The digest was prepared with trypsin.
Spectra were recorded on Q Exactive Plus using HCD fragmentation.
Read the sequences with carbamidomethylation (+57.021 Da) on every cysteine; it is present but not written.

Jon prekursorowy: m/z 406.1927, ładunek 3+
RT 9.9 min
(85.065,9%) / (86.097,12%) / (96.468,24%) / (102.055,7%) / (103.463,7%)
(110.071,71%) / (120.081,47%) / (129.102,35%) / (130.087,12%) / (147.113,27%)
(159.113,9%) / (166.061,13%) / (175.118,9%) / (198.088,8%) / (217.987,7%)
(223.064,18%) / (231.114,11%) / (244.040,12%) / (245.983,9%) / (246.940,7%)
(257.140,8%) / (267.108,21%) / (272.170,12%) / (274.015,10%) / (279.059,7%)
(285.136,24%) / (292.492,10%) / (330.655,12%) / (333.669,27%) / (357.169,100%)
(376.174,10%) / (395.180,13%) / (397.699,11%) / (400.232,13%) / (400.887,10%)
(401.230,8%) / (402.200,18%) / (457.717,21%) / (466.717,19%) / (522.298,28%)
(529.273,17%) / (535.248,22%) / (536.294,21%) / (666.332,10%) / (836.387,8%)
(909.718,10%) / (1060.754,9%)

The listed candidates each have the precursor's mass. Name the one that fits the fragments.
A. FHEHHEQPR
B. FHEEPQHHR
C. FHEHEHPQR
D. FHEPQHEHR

Answer: A
Matched b and y ions per candidate: 10 for A, 5 for B, 8 for C and 5 for D.

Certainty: very high
Identified fragments:
357.169	y8(3+)
110.071	imm H
120.081	imm F
333.669	y5(2+)
285.136	b2
535.248	y8(2+)
457.717	y7-H2O(2+)
466.717	y7(2+)
402.200	y6(2+)
529.273	y4
400.232	y3
272.170	y2
666.332	y5
175.118	y1
257.140	a2
102.055	imm E